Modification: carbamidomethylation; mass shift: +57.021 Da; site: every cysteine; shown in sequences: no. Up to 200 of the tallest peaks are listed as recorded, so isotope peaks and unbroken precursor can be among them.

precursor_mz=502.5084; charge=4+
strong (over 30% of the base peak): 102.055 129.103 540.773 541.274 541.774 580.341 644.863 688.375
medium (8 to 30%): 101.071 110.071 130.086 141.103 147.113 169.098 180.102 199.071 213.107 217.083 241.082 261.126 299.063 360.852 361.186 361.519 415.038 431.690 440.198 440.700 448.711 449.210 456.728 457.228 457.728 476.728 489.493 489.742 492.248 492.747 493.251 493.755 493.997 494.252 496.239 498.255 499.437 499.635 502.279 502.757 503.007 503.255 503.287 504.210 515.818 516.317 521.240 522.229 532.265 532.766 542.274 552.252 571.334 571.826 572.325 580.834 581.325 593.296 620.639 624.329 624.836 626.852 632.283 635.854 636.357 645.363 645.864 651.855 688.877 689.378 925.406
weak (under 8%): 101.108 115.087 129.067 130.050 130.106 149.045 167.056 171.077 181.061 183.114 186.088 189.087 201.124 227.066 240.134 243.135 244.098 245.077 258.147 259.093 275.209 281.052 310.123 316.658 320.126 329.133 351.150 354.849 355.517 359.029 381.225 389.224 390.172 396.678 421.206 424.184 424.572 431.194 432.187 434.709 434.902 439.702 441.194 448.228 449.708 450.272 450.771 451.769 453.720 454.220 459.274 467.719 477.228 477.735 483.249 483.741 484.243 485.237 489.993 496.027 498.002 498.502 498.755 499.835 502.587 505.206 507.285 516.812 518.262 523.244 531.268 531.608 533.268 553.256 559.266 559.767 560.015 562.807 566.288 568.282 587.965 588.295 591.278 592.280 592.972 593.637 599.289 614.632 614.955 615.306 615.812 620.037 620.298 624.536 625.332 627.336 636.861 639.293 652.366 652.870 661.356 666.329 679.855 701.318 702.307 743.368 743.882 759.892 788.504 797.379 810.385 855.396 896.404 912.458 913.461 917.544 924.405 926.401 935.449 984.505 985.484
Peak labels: imm. Q at 101.071 | imm. K at 101.108 | imm. E at 102.055 | y1-H2O+ at 129.103 | y1-NH3+ at 130.086 | y1-H2O+ M+1 at 130.106 | y1+ at 147.113 | b2+ at 261.126 | y2+ at 275.209 | b3+ at 390.172 | y7-H2O++ at 450.272 | y7-H2O++ M+1 at 450.771 | y7++ at 459.274 | prec-H2O++++ at 498.002 | prec-NH3++++ at 498.255 | prec-NH3++++ M+1 at 498.502 | prec-NH3++++ M+2 at 498.755 | b4+ at 504.210 | y8++ at 515.818 | y8++ M+1 at 516.317 | y9-H2O++ at 571.334 | y9-NH3++ at 571.826 | y9-NH3++ M+1 at 572.325 | y9++ at 580.341 | b5+ at 632.283 | y10-H2O++ at 635.854 | y10-H2O++ M+1 at 636.357 | y10-H2O++ M+2 at 636.861 | y10++ at 644.863 | y10++ M+1 at 645.363 | y10++ M+2 at 645.864 | y11-NH3++ at 679.855 | y11++ at 688.375 | y11++ M+1 at 688.877 | y11++ M+2 at 689.378 | y12-NH3++ at 743.882 | y6+ at 788.504 | y7+ at 917.544
Candidate: IM(ox)ENQSEELEEKQKKK
Conf.: 99%
Close rivals: none
Theoretical neutral mass: 2005.9990 Da | Error: +2.7 ppm | Share of listed intensity explained: 28% | Cleavages seen: 11 of 15 | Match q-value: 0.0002 | Order not fixed by the main ion series: I1-M2, E11-K14

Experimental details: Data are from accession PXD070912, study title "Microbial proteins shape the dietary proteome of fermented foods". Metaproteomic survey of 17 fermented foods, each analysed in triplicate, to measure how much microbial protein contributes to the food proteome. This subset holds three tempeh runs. Conditions of this sample: material: tempeh; extract: SDS lysate, S-Trap tryptic peptides. The protease used was trypsin. Spectra were recorded on Orbitrap Exploris 480 using HCD fragmentation.